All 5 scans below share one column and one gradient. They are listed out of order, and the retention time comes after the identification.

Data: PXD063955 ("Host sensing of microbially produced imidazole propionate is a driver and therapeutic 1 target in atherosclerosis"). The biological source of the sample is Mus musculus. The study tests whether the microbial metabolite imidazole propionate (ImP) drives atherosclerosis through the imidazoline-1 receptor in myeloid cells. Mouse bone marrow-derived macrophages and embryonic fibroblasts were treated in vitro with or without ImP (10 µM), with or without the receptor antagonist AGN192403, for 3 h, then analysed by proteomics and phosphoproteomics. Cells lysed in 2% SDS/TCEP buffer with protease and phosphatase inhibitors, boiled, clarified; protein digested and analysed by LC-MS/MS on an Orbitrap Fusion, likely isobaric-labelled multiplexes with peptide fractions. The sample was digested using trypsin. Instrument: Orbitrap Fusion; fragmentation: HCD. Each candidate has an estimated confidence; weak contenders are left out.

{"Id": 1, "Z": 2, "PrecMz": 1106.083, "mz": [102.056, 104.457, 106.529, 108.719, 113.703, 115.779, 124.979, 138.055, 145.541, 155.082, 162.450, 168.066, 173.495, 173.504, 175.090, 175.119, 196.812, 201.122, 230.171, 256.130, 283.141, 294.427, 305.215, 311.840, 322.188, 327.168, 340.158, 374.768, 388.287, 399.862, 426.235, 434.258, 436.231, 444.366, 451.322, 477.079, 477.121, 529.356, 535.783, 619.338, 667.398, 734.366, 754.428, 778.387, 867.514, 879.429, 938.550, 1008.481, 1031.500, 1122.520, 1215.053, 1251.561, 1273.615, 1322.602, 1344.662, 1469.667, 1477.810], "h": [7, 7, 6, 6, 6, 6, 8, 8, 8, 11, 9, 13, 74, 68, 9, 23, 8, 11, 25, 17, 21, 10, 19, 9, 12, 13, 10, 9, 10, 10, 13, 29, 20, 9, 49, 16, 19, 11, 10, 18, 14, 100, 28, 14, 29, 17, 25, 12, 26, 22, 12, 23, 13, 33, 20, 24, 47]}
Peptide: [TMTpro]-EGQDPAELEALSTDK[TMTpro]
Estimated probability: 99%
Marked peaks: 102.056 is imm E; 305.215 is whole tag; 434.258 is b1; 451.322 is y1; 619.338 is b3; 667.398 is y3; 734.366 is b4; 754.428 is y4; 867.514 is y5; 938.550 is y6; 1031.500 is b7; 1344.662 is b10; 1477.810 is y11
RT (min): 144.9

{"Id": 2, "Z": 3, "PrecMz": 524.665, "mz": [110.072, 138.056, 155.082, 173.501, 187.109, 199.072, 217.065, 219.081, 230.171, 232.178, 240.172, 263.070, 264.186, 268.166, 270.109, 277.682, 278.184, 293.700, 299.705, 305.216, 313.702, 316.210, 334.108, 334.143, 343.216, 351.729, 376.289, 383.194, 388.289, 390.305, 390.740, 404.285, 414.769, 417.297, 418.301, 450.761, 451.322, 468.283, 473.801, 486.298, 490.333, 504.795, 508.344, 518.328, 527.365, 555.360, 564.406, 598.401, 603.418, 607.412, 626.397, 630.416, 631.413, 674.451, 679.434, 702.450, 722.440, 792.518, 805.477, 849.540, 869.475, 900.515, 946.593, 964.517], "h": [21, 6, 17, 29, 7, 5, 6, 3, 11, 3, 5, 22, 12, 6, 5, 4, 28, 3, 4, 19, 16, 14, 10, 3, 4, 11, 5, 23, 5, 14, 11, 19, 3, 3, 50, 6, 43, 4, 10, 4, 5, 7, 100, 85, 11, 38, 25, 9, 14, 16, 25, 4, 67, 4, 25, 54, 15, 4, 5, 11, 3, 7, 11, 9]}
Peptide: [TMTpro]-LHAPGLDLK[TMTpro]
Estimated probability: 99%
Marked peaks: 110.072 is imm H; 268.166 is internal-PGL; 278.184 is b2++; 305.216 is whole tag; 313.702 is b3++; 383.194 is internal-PGLD; 390.305 is a1; 390.740 is b5++; 418.301 is b1; 451.322 is y1; 473.801 is y6++; 504.795 is b7++; 527.365 is a2; 555.360 is b2; 564.406 is y2; 598.401 is a3; 626.397 is b3; 679.434 is y3; 792.518 is y4; 849.540 is y5; 946.593 is y6
Apparently also in the isolation window: [TMTpro]-VNLAM[Oxidation]DVGK[TMTpro]/3 at m/z 524.31, with 508.344 is y2; 518.328 is b2; 607.412 is y3; 631.413 is b3; 702.450 is b4; 722.440 is y4; 869.475 is y5; 964.517 is b6
RT (min): 116.4

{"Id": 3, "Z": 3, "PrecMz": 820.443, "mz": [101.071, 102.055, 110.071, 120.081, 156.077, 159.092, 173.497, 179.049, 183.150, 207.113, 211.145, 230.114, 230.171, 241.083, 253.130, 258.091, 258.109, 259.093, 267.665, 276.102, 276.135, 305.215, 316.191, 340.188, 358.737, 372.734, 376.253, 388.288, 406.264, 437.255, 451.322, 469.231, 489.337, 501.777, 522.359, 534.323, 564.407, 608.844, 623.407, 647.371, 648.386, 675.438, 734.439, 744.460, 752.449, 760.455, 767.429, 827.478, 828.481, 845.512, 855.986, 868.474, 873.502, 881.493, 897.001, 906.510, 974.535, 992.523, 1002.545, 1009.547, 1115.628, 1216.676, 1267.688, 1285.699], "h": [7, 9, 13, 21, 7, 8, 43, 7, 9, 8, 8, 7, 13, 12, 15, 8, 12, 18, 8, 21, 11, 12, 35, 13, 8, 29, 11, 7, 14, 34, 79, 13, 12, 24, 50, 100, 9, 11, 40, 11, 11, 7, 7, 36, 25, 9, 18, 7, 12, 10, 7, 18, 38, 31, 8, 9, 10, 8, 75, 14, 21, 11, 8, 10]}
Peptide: [TMTpro]-TQPLEELTSFQEETAK[TMTpro]
Estimated probability: 99%
Marked peaks: 101.071 is imm Q; 102.055 is imm E; 120.081 is imm F; 183.150 is internal-PL-CO; 211.145 is internal-PL; 230.114 is internal-QE-CO; 241.083 is internal-EE-H2O; 258.109 is internal-QE; 259.093 is internal-EE; 276.135 is internal-FQ; 305.215 is whole tag; 340.188 is internal-PLE; 406.264 is b1; 451.322 is y1; 469.231 is internal-PLEE; 522.359 is y2; 534.323 is b2; 623.407 is y3; 734.439 is y4-H2O; 744.460 is b4; 752.449 is y4; 845.512 is a5; 873.502 is b5; 881.493 is y5; 992.523 is y6-NH3; 1002.545 is b6; 1009.547 is y6; 1115.628 is b7; 1216.676 is b8; 1285.699 is b9-H2O
RT (min): 217.9

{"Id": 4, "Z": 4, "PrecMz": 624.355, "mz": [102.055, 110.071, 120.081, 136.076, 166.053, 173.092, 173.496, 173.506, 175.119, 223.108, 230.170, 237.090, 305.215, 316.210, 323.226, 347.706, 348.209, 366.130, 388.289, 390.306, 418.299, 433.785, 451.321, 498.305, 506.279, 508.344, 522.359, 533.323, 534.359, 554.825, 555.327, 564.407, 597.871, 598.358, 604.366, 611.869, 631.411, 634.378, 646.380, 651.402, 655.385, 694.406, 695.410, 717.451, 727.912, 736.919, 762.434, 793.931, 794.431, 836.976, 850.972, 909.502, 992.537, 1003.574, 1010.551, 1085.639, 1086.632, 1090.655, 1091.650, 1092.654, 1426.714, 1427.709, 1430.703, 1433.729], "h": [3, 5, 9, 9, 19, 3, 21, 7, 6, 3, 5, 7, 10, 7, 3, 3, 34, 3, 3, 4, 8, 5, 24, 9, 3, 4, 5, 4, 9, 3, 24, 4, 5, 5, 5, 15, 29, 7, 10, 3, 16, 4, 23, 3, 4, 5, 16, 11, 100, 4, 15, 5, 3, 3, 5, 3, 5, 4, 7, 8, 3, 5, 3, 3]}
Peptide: [TMTpro]-EK[TMTpro]ENLSYDLVPM[Oxidation]K[TMTpro]
Estimated probability: 99%
Marked peaks: 102.055 is imm E; 136.076 is imm Y; 305.215 is whole tag; 316.210 is y3-CH4SO++; 348.209 is y3++; 366.130 is internal-SYD; 433.785 is b2++; 451.321 is y1; 498.305 is b3++; 534.359 is y2-CH4SO; 555.327 is b4++; 598.358 is y2; 611.869 is b5++; 631.411 is y3-CH4SO; 646.380 is b6-H2O++; 655.385 is b6++; 695.410 is y3; 727.912 is b7-H2O++; 736.919 is b7++; 794.431 is b8++; 850.972 is b9++
RT (min): 135.1

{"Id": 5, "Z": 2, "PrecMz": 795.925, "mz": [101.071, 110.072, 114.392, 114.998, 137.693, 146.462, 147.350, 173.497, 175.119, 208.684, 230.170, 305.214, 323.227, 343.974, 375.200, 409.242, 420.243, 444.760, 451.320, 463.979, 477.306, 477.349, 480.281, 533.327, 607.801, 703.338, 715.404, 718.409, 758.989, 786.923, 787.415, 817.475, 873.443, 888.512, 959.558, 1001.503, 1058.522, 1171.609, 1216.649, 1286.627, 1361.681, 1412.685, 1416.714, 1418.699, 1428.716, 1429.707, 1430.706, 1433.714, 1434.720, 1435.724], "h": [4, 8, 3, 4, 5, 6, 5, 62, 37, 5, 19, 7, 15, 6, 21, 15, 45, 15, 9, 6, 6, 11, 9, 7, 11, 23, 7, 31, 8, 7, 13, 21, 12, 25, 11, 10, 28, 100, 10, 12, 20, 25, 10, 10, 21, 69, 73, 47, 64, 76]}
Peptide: [TMTpro]-DLGQVAAQEAER
Estimated probability: 99%
Marked peaks: 101.071 is imm Q; 175.119 is y1; 305.214 is whole tag; 375.200 is y3; 420.243 is b1; 533.327 is b2; 703.338 is y6; 718.409 is b4; 786.923 is precursor-H2O++; 787.415 is precursor-NH3++; 817.475 is b5; 873.443 is y8; 888.512 is b6; 959.558 is b7; 1001.503 is y9; 1058.522 is y10; 1171.609 is y11; 1216.649 is b9
RT (min): 76.2